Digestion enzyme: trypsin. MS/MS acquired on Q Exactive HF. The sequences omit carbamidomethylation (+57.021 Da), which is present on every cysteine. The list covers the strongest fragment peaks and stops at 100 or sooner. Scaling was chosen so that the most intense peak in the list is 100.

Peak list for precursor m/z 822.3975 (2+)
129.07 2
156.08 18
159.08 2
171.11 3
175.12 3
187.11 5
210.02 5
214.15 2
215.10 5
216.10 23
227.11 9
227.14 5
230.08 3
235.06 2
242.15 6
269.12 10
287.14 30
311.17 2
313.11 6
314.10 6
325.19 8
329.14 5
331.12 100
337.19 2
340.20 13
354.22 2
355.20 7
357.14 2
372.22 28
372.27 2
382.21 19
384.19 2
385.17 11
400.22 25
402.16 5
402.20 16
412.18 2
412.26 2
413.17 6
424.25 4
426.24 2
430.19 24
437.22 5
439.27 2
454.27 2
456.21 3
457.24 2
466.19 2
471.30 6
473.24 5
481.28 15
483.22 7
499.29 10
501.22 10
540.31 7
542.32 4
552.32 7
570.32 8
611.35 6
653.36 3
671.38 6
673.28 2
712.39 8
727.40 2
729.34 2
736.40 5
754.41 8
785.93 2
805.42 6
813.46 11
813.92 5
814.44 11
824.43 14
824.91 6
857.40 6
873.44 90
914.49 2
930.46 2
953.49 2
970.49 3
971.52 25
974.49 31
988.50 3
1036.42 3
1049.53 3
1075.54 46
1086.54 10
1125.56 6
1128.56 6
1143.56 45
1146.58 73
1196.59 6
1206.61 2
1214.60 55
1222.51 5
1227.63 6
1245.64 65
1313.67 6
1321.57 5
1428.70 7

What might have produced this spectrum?
TNDVAGDGTTTATVLAH
Match probability: 0.99

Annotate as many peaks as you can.
156.08: y1, 216.10: b2, 227.11: y2, 230.08: GDG internal, 313.11: b3-H2O, 314.10: b3-NH3, 329.14: NDV internal, 331.12: b3, 340.20: y3, 412.18: b4-H2O, 413.17: b4-NH3, 430.19: b4, 439.27: y4, 483.22: b5-H2O, 540.31: y5, 611.35: y6, 673.28: b7, 712.39: y7, 914.49: y9, 971.52: y10, 1086.54: y11, 1125.56: y12-H2O, 1143.56: y12, 1196.59: y13-H2O, 1214.60: y13, 1313.67: y14, 1428.70: y15

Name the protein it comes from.
Chaperonin GroEL 1 (groEL1, Q05972), residues 80 to 96.

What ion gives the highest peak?
The signal at m/z 331.12 corresponds to b3, namely the first 3 residues (TND), charge 1+.

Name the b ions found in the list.
b2, b3, b4 and b7.